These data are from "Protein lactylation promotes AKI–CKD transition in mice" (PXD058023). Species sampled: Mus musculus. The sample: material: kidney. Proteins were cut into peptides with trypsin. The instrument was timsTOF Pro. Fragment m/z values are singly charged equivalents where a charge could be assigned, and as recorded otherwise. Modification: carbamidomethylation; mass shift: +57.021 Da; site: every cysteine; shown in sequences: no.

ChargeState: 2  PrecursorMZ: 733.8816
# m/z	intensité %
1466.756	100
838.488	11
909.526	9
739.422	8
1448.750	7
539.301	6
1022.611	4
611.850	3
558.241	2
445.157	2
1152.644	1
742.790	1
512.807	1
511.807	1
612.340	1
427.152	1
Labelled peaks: 539.30 [y4]; 739.42 [y5 +K(lac)]; 838.49 [y6 +V]; 909.53 [y7 +A]; 1022.61 [y8 +L]; 511.81 [y8^2+]; 611.85 [y10^2+ +AE]; 445.16 [b4]; 558.24 [b5 +L]; 1466.76 [prec]
ID: EDAELAVK(lac)HNIR
How sure: high
Modified residues: lactylation on K8
Calculated monoisotopic mass: 1465.7525 Da
Error: -2.6 ppm
Bond coverage: 6 of 11
Protein: 2-Hydroxyacid oxidase 2 (Hao2, Q9NYQ2)
Protein positions: 230-241
Taxon: Mus musculus
Precursor neutral mass: 1465.749 Da